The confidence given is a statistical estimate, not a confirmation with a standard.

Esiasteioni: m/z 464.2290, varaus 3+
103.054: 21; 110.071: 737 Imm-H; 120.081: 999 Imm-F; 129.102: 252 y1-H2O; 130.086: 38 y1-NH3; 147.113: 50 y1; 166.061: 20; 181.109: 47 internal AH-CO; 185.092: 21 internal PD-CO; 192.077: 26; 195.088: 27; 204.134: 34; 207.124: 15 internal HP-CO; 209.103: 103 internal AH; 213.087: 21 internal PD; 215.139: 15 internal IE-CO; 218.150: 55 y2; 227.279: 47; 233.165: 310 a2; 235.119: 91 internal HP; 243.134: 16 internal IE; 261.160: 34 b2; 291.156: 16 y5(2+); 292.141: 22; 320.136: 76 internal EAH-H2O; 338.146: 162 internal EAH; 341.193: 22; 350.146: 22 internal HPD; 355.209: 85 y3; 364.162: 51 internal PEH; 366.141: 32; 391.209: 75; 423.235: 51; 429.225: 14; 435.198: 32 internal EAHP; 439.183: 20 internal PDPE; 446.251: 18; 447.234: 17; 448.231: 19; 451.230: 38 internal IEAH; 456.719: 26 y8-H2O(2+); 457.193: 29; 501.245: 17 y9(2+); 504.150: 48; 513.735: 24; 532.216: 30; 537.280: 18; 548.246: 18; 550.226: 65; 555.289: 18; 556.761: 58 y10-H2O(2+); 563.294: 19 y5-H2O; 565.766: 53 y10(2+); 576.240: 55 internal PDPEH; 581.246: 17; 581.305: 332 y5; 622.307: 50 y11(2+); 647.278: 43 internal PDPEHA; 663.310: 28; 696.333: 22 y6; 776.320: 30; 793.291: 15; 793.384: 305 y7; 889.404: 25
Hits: {"FIEAHPDPEHAK": "high"}
Modified residues: none; Formula: C63H91N17O19; Calculated monoisotopic mass: 1389.6677 Da; Error: -1.8 ppm; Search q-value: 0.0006

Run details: Proteins were cut into peptides with trypsin. Peptide fragmentation: HCD.